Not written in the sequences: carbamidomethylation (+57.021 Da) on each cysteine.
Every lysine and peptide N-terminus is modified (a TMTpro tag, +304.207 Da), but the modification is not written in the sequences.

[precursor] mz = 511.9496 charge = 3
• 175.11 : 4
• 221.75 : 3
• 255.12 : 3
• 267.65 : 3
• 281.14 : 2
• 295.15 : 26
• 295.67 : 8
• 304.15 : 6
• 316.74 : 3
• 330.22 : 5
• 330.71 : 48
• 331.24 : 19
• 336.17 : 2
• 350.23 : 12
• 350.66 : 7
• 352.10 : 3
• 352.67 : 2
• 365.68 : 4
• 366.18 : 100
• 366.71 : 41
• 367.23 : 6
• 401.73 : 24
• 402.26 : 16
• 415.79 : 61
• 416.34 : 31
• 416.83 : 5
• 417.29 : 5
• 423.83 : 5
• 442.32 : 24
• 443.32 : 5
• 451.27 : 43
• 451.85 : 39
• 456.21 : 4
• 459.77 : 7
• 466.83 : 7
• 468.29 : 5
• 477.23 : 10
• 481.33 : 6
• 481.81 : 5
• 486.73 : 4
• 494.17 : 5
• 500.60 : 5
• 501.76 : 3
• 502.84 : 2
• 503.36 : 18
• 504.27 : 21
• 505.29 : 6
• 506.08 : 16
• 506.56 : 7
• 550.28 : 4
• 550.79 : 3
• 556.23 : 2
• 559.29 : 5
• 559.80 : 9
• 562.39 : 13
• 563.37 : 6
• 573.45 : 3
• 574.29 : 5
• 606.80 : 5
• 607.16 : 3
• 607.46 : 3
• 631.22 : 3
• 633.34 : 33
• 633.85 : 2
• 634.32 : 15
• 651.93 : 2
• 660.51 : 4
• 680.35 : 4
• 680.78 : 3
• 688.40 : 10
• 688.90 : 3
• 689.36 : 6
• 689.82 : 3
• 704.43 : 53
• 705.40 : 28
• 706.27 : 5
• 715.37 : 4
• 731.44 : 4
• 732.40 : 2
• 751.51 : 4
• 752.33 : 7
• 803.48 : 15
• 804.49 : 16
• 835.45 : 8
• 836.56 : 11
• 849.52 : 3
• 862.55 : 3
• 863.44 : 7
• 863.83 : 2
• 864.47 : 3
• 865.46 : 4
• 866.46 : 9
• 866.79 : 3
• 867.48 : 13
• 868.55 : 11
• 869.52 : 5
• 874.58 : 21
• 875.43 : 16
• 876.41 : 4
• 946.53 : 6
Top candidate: HFAAVAESLER (secure, 99%)
PTMs: only the fixed ones; Cleavages seen: 9 of 10; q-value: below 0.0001; Protein: Superfamily I DNA and RNA helicase (KY5_0225c, A0A291Q149); Location: 30-40
Explained peaks: {"175.11": "y1", "304.15": "y2", "504.27": "y4", "633.34": "y5", "704.43": "y6", "803.48": "y7", "402.26": "y7++", "874.58": "y8", "442.32": "b1", "295.15": "b2++", "660.51": "b3", "330.71": "b3++", "731.44": "b4", "366.18": "b4++", "415.79": "b5++", "451.27": "b6++", "506.08": "p-H2O+++", "443.32": "b1 isotope", "505.29": "y4 isotope", "705.40": "y6 isotope", "732.40": "b4 isotope"}

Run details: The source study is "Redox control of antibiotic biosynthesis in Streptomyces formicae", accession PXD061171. Taxon: Streptomyces formicae. Experimental condition: material: whole-cell biomass; medium: SFM agar; time: 5 days growth. Proteolytic enzyme: trypsin. Acquisition details: instrument Orbitrap Eclipse, fragmentation CID. Low-resolution MS/MS; allow 0.5 m/z on fragment masses.